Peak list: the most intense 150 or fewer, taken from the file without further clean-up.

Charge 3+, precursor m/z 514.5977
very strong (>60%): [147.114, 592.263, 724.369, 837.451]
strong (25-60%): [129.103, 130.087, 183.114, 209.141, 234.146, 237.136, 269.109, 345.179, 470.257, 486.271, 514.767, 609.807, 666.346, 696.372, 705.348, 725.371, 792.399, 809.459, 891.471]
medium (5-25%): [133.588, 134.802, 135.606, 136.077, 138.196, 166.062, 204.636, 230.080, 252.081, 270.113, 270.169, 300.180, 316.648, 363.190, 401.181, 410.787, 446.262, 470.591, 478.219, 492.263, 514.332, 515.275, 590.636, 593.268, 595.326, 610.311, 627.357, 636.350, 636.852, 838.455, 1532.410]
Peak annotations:
  592.263 y5
  724.369 b6
  837.451 b7
  147.114 y1
  234.146 y2
  129.103 y1-H2O
  183.114 a2
  696.372 a6
  705.348 y6
  609.807 y10²⁺
  809.459 a7
  130.087 y1-NH3
  345.179 y3-H2O
  666.346 y11²⁺
  725.371 b6+i
  593.268 y5+i
  230.080 internal-ND
  478.219 y4
  401.181 internal-DRE
  363.190 y3
  610.311 y10²⁺+i
  838.455 b7+i
  595.326 b5
Best hit: (-18.01)-EVIDREIINDESK 0.75

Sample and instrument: The sample comes from Trichoplusia ni. Sample conditions: strain: High Five cells; material: purified recombinant human UBR4/KCMF1/CALM1 complex with copurified insect proteins; extract: HisTrap affinity and size-exclusion purification. Enzymatic digestion was performed using trypsin. Instrument used: Orbitrap Exploris 480. Fragmentation used: HCD.